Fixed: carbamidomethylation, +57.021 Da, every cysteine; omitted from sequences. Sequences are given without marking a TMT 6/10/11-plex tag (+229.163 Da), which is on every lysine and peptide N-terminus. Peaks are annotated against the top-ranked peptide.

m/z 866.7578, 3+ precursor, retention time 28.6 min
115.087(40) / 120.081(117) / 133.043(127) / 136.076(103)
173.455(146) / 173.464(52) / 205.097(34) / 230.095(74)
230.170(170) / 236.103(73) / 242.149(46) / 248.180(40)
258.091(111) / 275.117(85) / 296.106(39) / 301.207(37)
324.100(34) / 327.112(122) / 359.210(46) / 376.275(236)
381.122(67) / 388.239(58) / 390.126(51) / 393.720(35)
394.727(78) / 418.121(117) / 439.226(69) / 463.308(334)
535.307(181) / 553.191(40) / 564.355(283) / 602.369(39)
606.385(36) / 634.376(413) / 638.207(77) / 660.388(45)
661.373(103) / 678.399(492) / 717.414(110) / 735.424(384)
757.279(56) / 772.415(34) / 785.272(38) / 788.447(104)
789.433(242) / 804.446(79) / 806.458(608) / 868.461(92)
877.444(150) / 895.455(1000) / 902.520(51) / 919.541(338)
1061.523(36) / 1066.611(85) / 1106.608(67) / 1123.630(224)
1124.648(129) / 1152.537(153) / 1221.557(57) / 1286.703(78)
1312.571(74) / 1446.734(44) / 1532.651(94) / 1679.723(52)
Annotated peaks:
376.275: y1 +K
463.308: y2 +S
564.355: y3 +T
678.399: y4 +N
806.458: y5 +Q
919.541: y6 +I
1066.611: y7 +F
1123.630: y8 +G
1286.703: y9 +Y
1446.734: y10 +C
301.207: b1 +A
388.239: b2 +S
535.307: b3 +F
634.376: b4 +V
735.424: b5 +T
895.455: b6 +C
1152.537: b8 +PC
1312.571: b9 +C
1532.651: b11 +YG
1679.723: b12 +F
660.388: y4-H2O
661.373: y4-NH3
788.447: y5-H2O
789.433: y5-NH3
394.727: y5-H2O++
902.520: y6-NH3
1106.608: y8-NH3
717.414: b5-H2O
877.444: b6-H2O
606.385: a4
205.097: int(GF)
230.095: int(CP-CO)
242.149: int(IQ)
258.091: int(CP)
296.106: int(CY-CO)
324.100: int(CY)
381.122: int(CYG)
418.121: int(CPC)
638.207: int(PCCYG)
785.272: int(PCCYGF)
120.081: F immonium
133.043: C(cam) immonium
136.076: Y immonium
230.170: tag ion
Matches:
1) ASFVTCPCCYGFIQNTSK - very strong, 99%
Modifications: only the fixed ones
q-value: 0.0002
Species: Homo sapiens
Order taken from the database: P7-C8

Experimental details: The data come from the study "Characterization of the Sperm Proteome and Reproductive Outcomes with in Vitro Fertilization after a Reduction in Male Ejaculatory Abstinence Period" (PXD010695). The sample comes from Homo sapiens. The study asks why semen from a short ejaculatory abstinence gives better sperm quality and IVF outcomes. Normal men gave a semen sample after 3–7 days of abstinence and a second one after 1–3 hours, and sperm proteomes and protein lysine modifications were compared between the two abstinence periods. Proteins were subjected to digestion with trypsin. The measurements used Orbitrap Fusion as the mass spectrometer and HCD for fragmentation.